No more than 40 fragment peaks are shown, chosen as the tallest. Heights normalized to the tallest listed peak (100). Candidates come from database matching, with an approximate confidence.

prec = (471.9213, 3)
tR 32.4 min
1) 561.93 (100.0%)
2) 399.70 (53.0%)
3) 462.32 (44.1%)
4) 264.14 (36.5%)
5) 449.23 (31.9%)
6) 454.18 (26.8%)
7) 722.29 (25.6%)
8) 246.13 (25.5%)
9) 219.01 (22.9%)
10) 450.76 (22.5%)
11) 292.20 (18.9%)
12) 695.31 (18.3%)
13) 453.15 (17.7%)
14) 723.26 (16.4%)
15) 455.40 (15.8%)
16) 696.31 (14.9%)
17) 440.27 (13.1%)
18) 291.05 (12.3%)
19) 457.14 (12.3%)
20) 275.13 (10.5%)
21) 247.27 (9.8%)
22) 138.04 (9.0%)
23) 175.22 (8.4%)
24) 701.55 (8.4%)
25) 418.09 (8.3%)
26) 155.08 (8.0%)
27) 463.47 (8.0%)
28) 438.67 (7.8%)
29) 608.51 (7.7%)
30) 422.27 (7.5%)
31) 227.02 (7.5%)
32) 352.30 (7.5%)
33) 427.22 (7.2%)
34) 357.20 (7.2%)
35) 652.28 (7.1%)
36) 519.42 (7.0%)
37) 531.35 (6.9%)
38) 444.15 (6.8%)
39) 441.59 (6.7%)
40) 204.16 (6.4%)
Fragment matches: none
Likeliest peptide: no reliable match

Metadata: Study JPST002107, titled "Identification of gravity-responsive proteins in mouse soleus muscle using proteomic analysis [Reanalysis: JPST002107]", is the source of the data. Material from Mus musculus was analysed. Sample conditions: strain: C57BL/6J; material: soleus muscle; treatment: spaceflight. Digestion was done with trypsin. The instrument used was LTQ Orbitrap Elite. Expect fragment mass errors of up to 0.5 m/z.